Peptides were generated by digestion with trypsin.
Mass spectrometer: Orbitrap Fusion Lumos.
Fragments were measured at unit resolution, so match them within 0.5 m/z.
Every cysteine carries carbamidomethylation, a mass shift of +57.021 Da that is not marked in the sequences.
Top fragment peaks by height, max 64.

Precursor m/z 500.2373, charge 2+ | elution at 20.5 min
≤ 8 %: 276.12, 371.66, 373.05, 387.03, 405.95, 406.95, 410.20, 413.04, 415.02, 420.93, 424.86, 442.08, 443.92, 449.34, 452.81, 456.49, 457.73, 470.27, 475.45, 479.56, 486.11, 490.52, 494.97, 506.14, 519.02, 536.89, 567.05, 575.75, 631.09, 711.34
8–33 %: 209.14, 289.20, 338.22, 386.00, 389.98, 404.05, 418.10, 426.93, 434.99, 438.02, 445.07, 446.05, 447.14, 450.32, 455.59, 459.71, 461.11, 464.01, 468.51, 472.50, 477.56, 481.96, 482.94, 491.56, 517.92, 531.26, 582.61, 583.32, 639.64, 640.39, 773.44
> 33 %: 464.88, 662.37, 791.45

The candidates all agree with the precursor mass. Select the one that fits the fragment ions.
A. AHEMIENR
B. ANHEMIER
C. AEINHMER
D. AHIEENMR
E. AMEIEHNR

Candidate A.

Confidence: very high, 99%
Peak annotations:
209.14	b2
289.20	y2
338.22	b3
418.10	y3
464.88	y7 2+
491.56	p-H2O 2+
531.26	y4
662.37	y5
711.34	b6
773.44	y6-H2O
791.45	y6